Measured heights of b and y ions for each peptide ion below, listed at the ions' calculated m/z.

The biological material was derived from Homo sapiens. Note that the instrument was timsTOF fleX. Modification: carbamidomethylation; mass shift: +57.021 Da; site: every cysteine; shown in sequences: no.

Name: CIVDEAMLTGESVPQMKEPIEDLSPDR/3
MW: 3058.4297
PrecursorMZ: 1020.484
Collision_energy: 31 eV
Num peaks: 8
387.199 69 y3
474.231 70 y4
819.338 44 b7
827.909 50 y14++
985.480 100 y17++
1013.991 27 y18++
1033.469 38 b9
1306.565 67 b12

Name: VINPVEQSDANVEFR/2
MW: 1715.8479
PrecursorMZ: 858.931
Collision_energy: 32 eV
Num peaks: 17
327.203 100 b3
424.255 66 b4
451.230 58 y3
523.324 20 b5
550.298 68 y4
652.366 54 b6
664.341 79 y5
780.425 35 b7
850.405 78 y7
867.457 57 b8
937.437 60 y8
982.484 56 b9
1053.521 51 b10
1065.496 74 y9
1194.539 66 y10
1266.632 60 b12
1390.660 67 y12

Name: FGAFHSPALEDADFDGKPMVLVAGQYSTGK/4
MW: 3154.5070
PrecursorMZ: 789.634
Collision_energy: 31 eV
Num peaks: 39
276.134 25 b3
305.182 25 y3
370.682 83 y7++
392.214 24 y4
406.201 62 y8++
455.735 41 y9++
512.277 37 y10++
529.259 31 b10++
555.277 32 y5
586.772 45 b11++
622.291 38 b12++
647.294 4 b6
679.804 29 b13++
683.336 39 y6
740.357 49 y7
744.346 17 b7
753.338 12 b14++
768.416 54 y15++
810.852 45 b15++
811.394 100 y8
815.383 47 b8
825.930 27 y16++
839.363 19 b16++
899.464 53 y17++
910.463 33 y9
928.468 18 b9
956.977 39 y18++
992.496 45 y19++
1017.457 23 b19++
1023.547 29 y10
1050.009 32 y20++
1057.510 22 b10
1066.991 47 b20++
1114.531 45 y21++
1123.533 33 b21++
1173.067 29 b22++
1208.586 28 b23++
1350.709 56 y13
1358.601 13 b13

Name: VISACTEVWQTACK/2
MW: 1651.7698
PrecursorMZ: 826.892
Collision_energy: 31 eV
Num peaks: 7
378.181 100 y3
531.260 27 b5
607.287 14 y5
793.366 22 y6
860.418 36 b8
1122.525 11 y9
1282.555 29 y10

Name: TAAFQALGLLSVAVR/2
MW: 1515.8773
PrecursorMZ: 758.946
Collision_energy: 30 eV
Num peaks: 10
345.224 100 y3
519.256 33 b5
590.293 89 b6
814.515 41 y8
873.483 83 b9
927.599 65 y9
986.567 33 b10
998.636 73 y10
1073.599 57 b11
1126.694 14 y11